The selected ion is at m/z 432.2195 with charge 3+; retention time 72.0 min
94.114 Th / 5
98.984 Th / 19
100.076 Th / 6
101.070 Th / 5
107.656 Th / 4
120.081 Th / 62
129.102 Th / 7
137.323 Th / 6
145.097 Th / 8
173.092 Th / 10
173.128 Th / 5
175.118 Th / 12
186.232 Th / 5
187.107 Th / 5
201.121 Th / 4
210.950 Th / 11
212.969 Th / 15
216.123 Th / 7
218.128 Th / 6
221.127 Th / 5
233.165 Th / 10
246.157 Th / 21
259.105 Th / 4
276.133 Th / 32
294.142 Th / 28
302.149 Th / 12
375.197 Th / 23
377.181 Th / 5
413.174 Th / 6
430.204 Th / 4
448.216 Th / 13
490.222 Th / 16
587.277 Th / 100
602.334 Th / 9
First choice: ATFQFLPDEAR - 0.99
Modifications: none; Molecular formula: C59H87N15O18; Precursor error: +1.0 ppm; Bond coverage: 7 of 10; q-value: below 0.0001; Neutral mass: 1293.637 Da
Peaks accounted for:
- 101.070: imm Q
- 120.081: imm F
- 145.097: a2
- 173.092: b2
- 175.118: y1
- 246.157: y2
- 276.133: internal FQ
- 294.142: y5++
- 302.149: b3-H2O
- 375.197: y3
- 377.181: internal TFQ
- 430.204: b4-H2O
- 448.216: b4
- 490.222: y4
- 587.277: y5

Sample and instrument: Species of origin: Bos taurus. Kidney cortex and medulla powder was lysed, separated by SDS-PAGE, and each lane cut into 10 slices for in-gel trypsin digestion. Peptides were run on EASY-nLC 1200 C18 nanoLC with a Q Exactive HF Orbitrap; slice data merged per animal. Conditions of this sample: strain: German Holstein; material: kidney cortex and medulla; medium: total mixed ration, 15% crude protein. Digestion of the proteins employed trypsin. The instrument in this experiment was Q Exactive HF.